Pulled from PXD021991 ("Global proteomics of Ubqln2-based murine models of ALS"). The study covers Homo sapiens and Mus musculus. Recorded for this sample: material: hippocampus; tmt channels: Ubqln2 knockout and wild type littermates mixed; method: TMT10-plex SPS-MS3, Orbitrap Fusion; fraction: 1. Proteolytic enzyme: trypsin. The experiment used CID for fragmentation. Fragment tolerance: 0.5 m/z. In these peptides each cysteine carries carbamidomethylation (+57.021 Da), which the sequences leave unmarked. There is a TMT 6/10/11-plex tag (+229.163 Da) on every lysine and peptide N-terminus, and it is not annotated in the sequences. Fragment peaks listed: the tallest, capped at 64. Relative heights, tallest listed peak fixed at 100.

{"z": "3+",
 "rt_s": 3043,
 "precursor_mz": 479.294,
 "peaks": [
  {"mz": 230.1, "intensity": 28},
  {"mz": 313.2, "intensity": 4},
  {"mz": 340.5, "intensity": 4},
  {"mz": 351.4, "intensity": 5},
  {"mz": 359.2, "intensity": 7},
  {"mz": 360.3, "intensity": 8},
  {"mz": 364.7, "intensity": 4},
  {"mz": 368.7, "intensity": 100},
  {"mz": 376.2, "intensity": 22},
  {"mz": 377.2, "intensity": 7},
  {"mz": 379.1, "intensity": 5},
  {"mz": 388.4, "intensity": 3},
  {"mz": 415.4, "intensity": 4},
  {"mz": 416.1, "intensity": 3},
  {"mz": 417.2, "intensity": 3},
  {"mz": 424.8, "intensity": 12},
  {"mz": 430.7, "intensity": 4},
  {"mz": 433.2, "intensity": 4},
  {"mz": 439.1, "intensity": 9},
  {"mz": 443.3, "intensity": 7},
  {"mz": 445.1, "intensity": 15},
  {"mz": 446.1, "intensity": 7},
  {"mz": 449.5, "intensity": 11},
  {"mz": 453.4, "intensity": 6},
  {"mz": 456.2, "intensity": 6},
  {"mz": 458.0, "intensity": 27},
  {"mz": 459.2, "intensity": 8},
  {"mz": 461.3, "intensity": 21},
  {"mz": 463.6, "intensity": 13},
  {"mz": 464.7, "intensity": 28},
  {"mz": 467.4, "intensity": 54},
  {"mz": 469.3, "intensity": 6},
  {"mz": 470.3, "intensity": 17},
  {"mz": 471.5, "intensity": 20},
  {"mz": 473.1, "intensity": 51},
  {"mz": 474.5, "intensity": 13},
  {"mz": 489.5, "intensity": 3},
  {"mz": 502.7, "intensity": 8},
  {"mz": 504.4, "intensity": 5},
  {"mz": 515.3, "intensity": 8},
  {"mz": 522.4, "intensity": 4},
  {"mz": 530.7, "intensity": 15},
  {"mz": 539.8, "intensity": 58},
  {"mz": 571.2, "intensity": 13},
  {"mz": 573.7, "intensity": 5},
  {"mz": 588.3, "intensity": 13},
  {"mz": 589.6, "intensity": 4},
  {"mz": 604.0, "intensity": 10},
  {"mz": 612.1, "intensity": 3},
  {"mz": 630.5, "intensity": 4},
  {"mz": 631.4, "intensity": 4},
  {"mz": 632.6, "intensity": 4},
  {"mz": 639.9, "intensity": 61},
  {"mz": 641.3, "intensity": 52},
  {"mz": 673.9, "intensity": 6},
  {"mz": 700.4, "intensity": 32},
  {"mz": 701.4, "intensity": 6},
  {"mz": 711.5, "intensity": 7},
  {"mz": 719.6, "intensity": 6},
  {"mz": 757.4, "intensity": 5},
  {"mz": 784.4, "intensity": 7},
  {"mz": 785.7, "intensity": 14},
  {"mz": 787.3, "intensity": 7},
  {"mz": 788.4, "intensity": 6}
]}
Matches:
- EVLEGFRK, probability 99%
Mods: only the fixed ones | Elemental formula: C60[13C]8H112N14[15N]2O17 | Theoretical neutral mass: 1434.8600 Da | Cleavages seen: 5 of 7 | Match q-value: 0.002 | Observed mass: 1434.860 Da
What each peak is:
368.7	y4++
539.8	y7++
473.1	parent-H2O+++
700.4	b4+
376.2	y1+
571.2	b3+
377.2	y1+ 13C
701.4	b4+ 13C
757.4	b5+
433.2	y5++